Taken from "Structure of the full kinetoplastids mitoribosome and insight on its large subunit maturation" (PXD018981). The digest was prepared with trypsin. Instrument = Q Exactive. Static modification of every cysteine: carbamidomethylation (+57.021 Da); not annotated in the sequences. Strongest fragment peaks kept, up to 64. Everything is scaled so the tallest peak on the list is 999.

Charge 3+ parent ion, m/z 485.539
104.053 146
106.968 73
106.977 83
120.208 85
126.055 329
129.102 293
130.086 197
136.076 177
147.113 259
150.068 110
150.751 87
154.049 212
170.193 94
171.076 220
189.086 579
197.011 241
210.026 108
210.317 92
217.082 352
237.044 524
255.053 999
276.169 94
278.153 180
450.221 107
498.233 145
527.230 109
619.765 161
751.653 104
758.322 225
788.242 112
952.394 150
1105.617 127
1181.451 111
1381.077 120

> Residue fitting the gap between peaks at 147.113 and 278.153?
The peaks are 131.040 apart, matching methionine (M) with residue mass 131.040.

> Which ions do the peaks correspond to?
- imm. M, 104.053
- y1-18, 129.102
- y1-17, 130.086
- imm. Y, 136.076
- y1, 147.113
- a2, 189.086
- b2, 217.082
- y2, 278.153
- y4, 498.233
- y9^2, 527.230
- y11^2, 619.765
- y6, 758.322
- y8, 952.394

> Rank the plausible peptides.
SEANTGHMEGYMK
P(correct): 0.99